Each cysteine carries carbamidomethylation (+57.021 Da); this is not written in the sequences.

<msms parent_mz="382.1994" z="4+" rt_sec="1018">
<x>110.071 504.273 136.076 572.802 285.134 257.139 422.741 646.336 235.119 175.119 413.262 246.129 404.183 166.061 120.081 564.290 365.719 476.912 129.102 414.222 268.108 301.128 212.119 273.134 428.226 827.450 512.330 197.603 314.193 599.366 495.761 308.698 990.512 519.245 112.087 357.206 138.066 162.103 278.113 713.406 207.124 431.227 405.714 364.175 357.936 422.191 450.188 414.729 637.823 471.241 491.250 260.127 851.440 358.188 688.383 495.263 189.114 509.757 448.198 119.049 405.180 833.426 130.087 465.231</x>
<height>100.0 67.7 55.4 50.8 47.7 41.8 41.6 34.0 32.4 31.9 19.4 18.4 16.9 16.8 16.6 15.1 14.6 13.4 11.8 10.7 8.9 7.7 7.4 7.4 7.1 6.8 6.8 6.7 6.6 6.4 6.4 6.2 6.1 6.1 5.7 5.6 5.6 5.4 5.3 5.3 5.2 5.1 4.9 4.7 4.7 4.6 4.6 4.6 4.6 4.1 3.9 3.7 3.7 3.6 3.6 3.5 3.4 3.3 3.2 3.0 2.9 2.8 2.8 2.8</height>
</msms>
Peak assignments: 175.119 = y(1), 308.698 = y(5)^2+, 365.719 = y(6)^2+, 422.741 = y(7)^2+, 504.273 = y(8)^2+, 572.802 = y(9)^2+, 646.336 = y(10)^2+, 431.227 = y(10)^3+, 476.912 = y(11)^3+, 357.936 = y(11)^4+, 235.119 = b(2), 519.245 = b(4), 260.127 = b(4)^2+, 314.193 = y(2)-NH3, 413.262 = y(3)-NH3, 512.330 = y(4)-NH3, 599.366 = y(5)-NH3, 713.406 = y(6)-NH3, 357.206 = y(6)-NH3^2+, 827.450 = y(7)-NH3, 990.512 = y(8)-NH3, 495.263 = y(8)-H2O^2+, 495.761 = y(8)-NH3^2+, 564.290 = y(9)-NH3^2+, 637.823 = y(10)-NH3^2+, 364.175 = b(3)-H2O, 207.124 = a(2), 491.250 = a(4), 257.139 = internal HF-CO, 273.134 = internal HY-CO, 278.113 = internal YN, 285.134 = internal HF, 301.128 = internal HY, 422.191 = internal HFH, 448.198 = internal FHY, 110.071 = Imm-H, 112.087 = Imm-R-NH3, 120.081 = Imm-F, 136.076 = Imm-Y, 358.188 = y(11)^4+ iso1
Ranking:
1. PHFHYNNSVVRR, almost certain, 99%
Mods: none | Chemical formula: C68H100N24O17 | Calculated monoisotopic mass: 1524.7698 Da | Precursor error: -0.9 ppm

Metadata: Sample details: run type: standard. Frag. method: HCD. Origin: chemical peptide synthesis.